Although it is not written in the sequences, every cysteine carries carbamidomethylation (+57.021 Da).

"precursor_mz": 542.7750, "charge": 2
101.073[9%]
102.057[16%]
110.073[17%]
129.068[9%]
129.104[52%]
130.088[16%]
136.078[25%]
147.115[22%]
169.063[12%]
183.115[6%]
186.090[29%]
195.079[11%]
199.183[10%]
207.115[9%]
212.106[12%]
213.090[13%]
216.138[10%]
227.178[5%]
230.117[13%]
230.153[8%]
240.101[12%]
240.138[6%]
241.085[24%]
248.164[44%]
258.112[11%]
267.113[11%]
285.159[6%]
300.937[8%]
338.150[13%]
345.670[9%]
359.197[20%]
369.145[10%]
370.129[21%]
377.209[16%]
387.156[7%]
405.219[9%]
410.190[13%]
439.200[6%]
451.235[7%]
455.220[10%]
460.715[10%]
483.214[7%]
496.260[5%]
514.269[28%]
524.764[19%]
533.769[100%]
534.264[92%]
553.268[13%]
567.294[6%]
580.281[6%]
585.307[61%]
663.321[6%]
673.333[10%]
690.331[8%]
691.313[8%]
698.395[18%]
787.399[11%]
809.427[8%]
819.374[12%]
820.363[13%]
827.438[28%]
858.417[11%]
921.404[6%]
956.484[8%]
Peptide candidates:
  QEEIAHETK [very high, 99%]
Monoisotopic mass: 1083.5197 Da
Mass error: +14.5 ppm
Matched intensity: 77%
Cleavages seen: 8 of 8
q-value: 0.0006
Identified fragments: 101.07 a1 | 102.06 E immonium | 110.07 H immonium | 129.10 y1-H2O | 130.09 y1-NH3 | 147.12 y1 | 230.12 a2 | 230.15 y2-H2O | 240.10 b2-H2O | 241.09 b2-NH3 | 248.16 y2 | 258.11 b2 | 267.11 HE internal | 338.15 AHE internal | 345.67 b6-H2O²⁺ | 359.20 y3-H2O | 369.15 b3-H2O | 370.13 b3-NH3 | 377.21 y3 | 387.16 b3 | 405.22 y7-H2O²⁺ | 410.19 b7-H2O²⁺ | 439.20 AHET internal | 451.24 EIAH internal | 460.72 b8-H2O²⁺ | 483.21 b4-NH3 | 496.26 y4-H2O | 514.27 y4 | 533.77 precursor-H2O²⁺ | 534.26 precursor-NH3²⁺ | 553.27 b5-H2O | 567.29 y5-H2O | 585.31 y5 | 690.33 b6-H2O | 691.31 b6-NH3 | 698.40 y6 | 809.43 y7-H2O | 819.37 b7-H2O | 820.36 b7-NH3 | 827.44 y7 | 921.40 b8-NH3 | 956.48 y8

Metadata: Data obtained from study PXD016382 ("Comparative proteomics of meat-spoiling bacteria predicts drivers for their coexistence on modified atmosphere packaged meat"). Recorded for this sample: material: bacterial cells; medium: meat simulation medium; time: exponential growth phase. enzyme=trypsin. Run on Q Exactive HF-X, fragmented with HCD.